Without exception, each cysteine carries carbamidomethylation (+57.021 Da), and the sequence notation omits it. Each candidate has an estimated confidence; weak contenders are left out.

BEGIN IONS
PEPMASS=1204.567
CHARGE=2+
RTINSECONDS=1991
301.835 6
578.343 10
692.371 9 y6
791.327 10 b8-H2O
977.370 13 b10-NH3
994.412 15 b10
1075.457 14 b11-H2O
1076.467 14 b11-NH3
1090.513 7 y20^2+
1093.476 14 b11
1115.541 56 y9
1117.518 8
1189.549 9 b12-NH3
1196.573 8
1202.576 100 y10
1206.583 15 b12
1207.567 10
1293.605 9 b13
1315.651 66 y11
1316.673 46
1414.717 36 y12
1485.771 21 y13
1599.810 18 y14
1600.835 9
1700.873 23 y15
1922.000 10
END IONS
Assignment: LDGSN(+0.98)GYTNAVISPYYDSMLVK, probability 80%
Measured neutral mass: 2407.119 Da

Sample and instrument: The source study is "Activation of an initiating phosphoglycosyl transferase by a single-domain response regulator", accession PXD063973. Organism(s): Myxococcus xanthus DK 1622. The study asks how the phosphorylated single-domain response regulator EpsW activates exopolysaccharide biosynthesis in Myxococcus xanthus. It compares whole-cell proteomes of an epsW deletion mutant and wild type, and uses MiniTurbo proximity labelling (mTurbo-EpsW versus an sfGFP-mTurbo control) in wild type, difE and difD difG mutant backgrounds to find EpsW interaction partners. Sample conditions: strain: DK1622 background; material: cells. The digestion used trypsin. Tandem mass spectra were obtained on Orbitrap Exploris 480 by means of HCD fragmentation.